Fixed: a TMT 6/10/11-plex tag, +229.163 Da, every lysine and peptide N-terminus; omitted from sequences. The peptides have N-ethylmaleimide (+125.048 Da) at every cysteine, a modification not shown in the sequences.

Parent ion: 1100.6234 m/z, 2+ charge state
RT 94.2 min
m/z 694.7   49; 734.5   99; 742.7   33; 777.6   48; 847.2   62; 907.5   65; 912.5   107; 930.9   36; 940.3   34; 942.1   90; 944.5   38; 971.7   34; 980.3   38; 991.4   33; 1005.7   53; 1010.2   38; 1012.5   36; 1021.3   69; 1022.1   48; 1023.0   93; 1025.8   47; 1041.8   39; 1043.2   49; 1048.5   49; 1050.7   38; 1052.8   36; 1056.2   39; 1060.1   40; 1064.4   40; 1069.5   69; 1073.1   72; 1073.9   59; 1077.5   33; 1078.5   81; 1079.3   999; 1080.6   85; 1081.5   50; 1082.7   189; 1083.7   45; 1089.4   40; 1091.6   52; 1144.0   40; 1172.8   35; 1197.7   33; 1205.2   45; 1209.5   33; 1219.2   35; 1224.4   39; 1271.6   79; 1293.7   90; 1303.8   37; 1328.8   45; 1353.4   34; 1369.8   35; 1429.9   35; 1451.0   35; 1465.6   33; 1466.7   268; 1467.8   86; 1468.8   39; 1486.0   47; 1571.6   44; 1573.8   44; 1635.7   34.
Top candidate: FKPGYLEATLNWFR [90%]
PTMs: only the fixed ones
Calculated mass: 2199.2246 Da
Error: +3.5 ppm
Share of listed intensity explained: 17%
Precursor neutral mass: 2199.232 Da
Order not fixed by the main ion series: G4-E7, A8-R14
What each peak is: 734.5 [b2+], 907.5 [y7+], 912.5 [y13++], 1293.7 [b7+], 1369.8 [y11+], 1466.7 [y12+], 1467.8 [y12+ M+1]

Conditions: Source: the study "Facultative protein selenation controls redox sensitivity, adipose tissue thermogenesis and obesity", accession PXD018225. Biological source: Mus musculus. Tissue homogenized with TCEP and iodoacetamide or NEM alkylation, LysC/trypsin digestion, C18 SPE; nanoLC C18 180 min gradient, data-dependent MS/MS on Orbitrap (Fusion/Velos), some experiments with TMT SPS-MS3 quantitation. Peptides were generated by digestion with trypsin. Data were collected with CID fragmentation on LTQ Orbitrap Velos. MS2 resolution: low (0.5 m/z tolerance).